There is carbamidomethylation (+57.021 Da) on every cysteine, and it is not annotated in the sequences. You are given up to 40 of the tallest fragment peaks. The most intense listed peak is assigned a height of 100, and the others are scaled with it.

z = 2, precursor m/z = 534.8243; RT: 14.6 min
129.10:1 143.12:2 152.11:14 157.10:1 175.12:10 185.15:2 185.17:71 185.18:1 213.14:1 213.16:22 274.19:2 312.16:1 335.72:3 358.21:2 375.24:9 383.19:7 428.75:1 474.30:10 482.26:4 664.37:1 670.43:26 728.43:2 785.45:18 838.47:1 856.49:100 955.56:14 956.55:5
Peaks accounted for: 175.12: y1+ | 274.19: y2+ | 375.24: y3+ | 474.30: y4+ | 670.43: y5+ | 335.72: y5++ | 785.45: y6+ | 856.49: y7+ | 428.75: y7++ | 955.56: y8+ | 213.16: b2+ | 358.21: y3-NH3+ | 185.17: a2+ | 312.16: int. DK(cr) | 383.19: int. ADK(cr) | 482.26: int. VADK(cr)
Call: IVADK(cr)VTVR (90%)
Bonds covered: 8 of 8 | Source protein: Chaperone protein HtpG (htpG, P0A6Z5) | Protein positions: 132-140 | Precursor neutral mass: 1067.634 Da | Residues whose order the peaks leave open: none

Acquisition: The sample was prepared from Escherichia coli. Sample details: material: whole-cell protein; genotype: wild type; extract: crotonyl-lysine peptide enrichment. Protease used: trypsin. Tandem mass spectra were obtained on Q Exactive by means of HCD fragmentation.